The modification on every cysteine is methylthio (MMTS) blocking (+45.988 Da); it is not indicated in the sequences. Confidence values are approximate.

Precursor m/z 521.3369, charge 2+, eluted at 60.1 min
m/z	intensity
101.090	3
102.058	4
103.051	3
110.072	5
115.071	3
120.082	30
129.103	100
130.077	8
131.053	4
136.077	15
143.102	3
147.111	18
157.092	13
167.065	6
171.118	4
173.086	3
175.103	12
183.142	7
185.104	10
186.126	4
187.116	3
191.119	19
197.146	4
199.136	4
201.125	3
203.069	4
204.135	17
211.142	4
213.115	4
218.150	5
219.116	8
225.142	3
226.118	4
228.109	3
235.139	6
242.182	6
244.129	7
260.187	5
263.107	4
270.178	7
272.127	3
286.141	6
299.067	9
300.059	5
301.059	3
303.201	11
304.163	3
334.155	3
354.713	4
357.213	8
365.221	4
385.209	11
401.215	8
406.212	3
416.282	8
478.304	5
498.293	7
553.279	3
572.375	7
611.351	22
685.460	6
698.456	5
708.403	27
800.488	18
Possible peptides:
1. LKDLGVLVGK (99%)
Modified residues: none; Error: -0.1 ppm; Matched intensity: 35%; Backbone bonds with an ion: 7 of 9; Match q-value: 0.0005
Assigned peaks:
y1-H2O	129.103
y1	147.111
y2	204.135
b2	242.182
y3	303.201
b3	357.213
y4	416.282
y6	572.375
y7	685.460
y8	800.488

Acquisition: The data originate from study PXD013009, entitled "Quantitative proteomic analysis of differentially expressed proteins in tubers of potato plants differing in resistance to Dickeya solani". Organism(s): Solanum tuberosum. The sample was digested using trypsin. Instrument used: Q Exactive.